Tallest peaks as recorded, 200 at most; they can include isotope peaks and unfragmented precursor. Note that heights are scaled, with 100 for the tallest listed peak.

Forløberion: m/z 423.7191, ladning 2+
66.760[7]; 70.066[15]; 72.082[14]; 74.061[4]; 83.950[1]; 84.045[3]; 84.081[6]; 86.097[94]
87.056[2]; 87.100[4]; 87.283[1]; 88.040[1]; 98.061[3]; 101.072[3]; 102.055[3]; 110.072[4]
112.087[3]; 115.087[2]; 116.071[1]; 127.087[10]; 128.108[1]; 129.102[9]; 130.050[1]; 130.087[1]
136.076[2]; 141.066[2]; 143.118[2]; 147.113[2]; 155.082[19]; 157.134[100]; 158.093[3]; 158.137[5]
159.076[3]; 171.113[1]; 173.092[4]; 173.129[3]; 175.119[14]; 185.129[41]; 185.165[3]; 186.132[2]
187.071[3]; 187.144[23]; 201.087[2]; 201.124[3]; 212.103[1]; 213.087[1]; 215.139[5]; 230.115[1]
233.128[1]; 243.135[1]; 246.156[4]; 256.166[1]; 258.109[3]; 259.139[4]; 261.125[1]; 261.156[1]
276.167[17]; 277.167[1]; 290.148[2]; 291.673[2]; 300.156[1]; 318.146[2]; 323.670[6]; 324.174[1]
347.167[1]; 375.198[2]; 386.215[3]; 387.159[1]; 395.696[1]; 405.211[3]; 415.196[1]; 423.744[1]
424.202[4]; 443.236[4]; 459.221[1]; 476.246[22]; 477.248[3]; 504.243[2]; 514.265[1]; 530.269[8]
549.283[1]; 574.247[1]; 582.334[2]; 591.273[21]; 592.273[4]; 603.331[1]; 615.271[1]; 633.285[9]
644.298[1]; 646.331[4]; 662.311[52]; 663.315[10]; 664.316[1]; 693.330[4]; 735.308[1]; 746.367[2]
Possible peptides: {"ALADAETR": "confident"}
Error: -0.8 ppm
Share of listed intensity explained: 67%
Backbone bonds with an ion: 6 of 7
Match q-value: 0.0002
Organism: Myxococcus xanthus
Residues the ladder does not order: A1-L2
Peak assignments:
157.134 → a2
86.097 → imm. L/I
662.311 → y6
185.129 → b2
476.246 → y4
591.273 → y5
276.167 → y2
175.119 → y1
663.315 → y6 isotope
158.137 → a2 isotope
173.092 → int AE-CO
74.061 → imm. T
592.273 → y5 isotope
259.139 → y2-NH3
87.100 → imm. L/I isotope
187.071 → int AD
102.055 → imm. E
158.093 → y1-NH3
112.087 → imm. R-NH3
477.248 → y4 isotope
405.211 → y3
258.109 → int ADA
84.045 → imm. E-H2O
159.076 → int AD-CO
201.087 → int AE
186.132 → b2 isotope
230.115 → y4-NH3++
256.166 → b3
644.298 → y6-H2O
277.167 → y2 isotope
300.156 → int LAD
574.247 → y5-NH3
88.040 → imm. D
664.316 → y6 2nd isotope
459.221 → y4-NH3
Another precursor seems to contribute: TLEEEAR, charge 2, m/z 424.21; its peaks: b2 215.139, y2 246.156, y3 375.198, y4 504.243, y5 633.285, y6 746.367

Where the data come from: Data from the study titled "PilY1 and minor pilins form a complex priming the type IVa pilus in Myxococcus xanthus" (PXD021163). Material from Myxococcus xanthus DK 1622 was analysed. Sample details: strain: DK1622 derivative. The digesting enzyme was trypsin. Instrument = Q Exactive.